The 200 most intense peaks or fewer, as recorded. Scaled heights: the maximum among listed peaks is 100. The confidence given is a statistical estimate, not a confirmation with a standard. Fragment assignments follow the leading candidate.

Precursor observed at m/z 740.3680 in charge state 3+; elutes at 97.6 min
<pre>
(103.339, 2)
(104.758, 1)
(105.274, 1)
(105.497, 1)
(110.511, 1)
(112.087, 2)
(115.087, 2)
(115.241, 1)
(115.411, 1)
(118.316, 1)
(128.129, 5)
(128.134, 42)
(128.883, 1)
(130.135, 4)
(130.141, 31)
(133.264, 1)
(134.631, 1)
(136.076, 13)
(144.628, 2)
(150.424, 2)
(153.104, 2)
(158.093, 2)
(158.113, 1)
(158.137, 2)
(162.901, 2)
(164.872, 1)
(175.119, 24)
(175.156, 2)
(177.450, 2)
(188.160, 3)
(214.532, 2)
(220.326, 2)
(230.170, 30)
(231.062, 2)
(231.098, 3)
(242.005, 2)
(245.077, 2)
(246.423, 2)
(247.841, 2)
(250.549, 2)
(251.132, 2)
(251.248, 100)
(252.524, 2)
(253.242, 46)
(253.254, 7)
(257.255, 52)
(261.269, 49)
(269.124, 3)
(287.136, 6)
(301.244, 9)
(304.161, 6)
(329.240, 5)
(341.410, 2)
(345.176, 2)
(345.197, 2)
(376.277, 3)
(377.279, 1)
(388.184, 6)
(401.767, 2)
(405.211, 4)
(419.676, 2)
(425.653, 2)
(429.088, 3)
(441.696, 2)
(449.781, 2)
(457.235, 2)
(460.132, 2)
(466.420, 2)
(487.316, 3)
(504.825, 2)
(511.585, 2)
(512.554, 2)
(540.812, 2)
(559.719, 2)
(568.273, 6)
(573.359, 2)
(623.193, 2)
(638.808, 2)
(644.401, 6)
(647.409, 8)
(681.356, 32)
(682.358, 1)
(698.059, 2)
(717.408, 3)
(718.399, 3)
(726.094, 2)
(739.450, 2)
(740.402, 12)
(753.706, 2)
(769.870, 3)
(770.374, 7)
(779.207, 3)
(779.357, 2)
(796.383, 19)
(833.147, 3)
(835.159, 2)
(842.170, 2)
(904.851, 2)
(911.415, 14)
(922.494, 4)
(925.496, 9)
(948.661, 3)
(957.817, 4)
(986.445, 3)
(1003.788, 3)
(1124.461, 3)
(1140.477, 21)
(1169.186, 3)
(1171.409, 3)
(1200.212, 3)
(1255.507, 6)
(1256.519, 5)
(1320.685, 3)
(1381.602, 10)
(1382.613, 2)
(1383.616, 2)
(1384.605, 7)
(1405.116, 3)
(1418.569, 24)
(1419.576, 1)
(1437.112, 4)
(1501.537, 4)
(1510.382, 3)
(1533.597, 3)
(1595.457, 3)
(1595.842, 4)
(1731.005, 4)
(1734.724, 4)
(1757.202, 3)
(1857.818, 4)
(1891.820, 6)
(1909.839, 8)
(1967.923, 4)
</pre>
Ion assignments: y1 +R 175.12 | y2 +E 304.16 | y3 +T 405.21 | y4 +Y 568.27 | y5 +L 681.36 | y6 +D 796.38 | y7 +D 911.42 | y9 +ND 1140.48 | y10 +D 1255.51 | y11 +Y 1418.57 | y12 +D 1533.60 | b1 +(+229.16)-V 329.24 | b9++ 769.87 | y1-NH3 158.09 | y2-NH3 287.14 | y3-NH3 388.18 | y6-NH3 779.36 | a1 301.24 | internal DNDD 460.13 | Imm-R-NH3 112.09 | Imm-Y 136.08 | whole tag 230.17 | reporter 128.13 | reporter 128.13 | reporter 130.14 | reporter 130.14 | y5 isotope 682.36 | y10 isotope 1256.52 | y11 isotope 1419.58
Likeliest peptide: (+229.16)-VK(+229.16)DYDNDDDLYTER
ID confidence: confident, 99%
PTMs: a TMT 6/10/11-plex tag on the N-terminus and a TMT 6/10/11-plex tag on K2
Chemical formula: C90[13C]8H149N21[15N]2O35
Error: +1.2 ppm
Matched intensity: 38%
Cleavages seen: 12 of 13
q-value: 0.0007
Protein's organism: Mytilus galloprovincialis

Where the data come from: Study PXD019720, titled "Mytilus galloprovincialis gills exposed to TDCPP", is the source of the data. The sample was taken from Mytilus galloprovincialis. The digestion used trypsin. What were the spectra measured on? LTQ Orbitrap Elite.